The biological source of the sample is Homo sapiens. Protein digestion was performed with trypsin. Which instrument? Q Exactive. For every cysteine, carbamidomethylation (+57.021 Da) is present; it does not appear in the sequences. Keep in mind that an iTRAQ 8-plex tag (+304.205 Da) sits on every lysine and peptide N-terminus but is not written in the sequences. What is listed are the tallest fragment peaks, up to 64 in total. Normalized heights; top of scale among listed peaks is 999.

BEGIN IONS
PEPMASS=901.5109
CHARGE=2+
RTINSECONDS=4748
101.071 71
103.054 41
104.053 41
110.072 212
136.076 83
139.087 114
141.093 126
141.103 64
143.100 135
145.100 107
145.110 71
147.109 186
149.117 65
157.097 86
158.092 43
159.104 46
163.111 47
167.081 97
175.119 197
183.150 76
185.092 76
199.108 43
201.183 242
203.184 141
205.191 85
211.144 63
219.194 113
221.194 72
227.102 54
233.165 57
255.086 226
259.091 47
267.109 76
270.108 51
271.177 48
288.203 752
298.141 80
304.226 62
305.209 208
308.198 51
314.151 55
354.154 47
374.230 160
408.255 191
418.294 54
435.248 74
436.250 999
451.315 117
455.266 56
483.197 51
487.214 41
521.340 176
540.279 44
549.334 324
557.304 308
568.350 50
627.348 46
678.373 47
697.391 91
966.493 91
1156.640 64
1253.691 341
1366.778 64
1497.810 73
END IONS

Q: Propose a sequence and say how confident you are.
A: MLPPLFLEPGDLR [99%]

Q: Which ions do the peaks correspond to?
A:
104.053	M immonium
158.092	y1-17
175.119	y1
183.150	LP-28 internal
199.108	EP-28 internal
211.144	LP internal
227.102	EP internal
270.108	PGD internal
271.177	y2-17
288.203	y2
308.198	LPP internal
408.255	a1
436.250	b1
455.266	PPLF internal
521.340	a2
540.279	y5-17
549.334	b2
557.304	y5
568.350	PPLFL internal
627.348	y11^2+
697.391	PPLFLE internal
1156.640	y10
1253.691	y11
1366.778	y12

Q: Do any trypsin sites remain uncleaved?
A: No missed cleavages.

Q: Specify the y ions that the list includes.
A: y1, y2, y5, y10, y11 and y12.

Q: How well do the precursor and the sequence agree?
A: The calculated value is m/z 901.5130, and the resulting error is -2.3 ppm.

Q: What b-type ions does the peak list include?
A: b1 and b2.